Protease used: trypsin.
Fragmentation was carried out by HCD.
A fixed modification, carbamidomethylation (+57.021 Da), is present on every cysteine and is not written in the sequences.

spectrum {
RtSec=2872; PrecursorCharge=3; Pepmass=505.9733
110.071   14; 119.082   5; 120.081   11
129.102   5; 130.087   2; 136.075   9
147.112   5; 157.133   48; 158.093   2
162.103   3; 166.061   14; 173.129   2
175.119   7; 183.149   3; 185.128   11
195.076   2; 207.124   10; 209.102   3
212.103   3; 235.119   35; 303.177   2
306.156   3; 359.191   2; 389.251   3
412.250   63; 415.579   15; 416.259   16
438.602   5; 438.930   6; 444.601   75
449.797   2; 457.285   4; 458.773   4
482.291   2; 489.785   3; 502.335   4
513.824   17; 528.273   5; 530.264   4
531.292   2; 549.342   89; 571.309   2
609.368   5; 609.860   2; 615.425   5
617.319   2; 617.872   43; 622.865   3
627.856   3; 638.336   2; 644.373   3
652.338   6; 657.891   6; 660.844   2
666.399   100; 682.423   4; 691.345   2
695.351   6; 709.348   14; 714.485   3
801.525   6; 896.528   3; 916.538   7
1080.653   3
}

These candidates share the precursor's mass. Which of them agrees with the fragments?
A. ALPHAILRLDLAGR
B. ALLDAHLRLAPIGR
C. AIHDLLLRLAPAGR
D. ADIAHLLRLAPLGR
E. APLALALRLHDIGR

A fits best. b and y ions matched in the spectrum: 11 for A, 4 for B, 4 for C, 1 for D and 2 for E.

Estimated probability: 99%
Explained peaks:
| m/z | ion |
|---|---|
| 666.40 | y12++ |
| 549.34 | y10++ |
| 444.60 | y12+++ |
| 412.25 | y11+++ |
| 157.13 | a2+ |
| 617.87 | y11++ |
| 235.12 | PH internal |
| 513.82 | y9++ |
| 416.26 | y4+ |
| 110.07 | H immonium |
| 185.13 | b2+ |
| 207.12 | PH-CO internal |
| 175.12 | y1+ |
| 657.89 | y12-NH3++ |
| 457.29 | y8++ |
| 644.37 | y6+ |
| 209.10 | HA internal |
| 306.16 | PHA internal |
| 1080.65 | y10-NH3+ |
| 896.53 | y8-NH3+ |
| 531.29 | y5+ |
| 303.18 | y3+ |
| 158.09 | y1-NH3+ |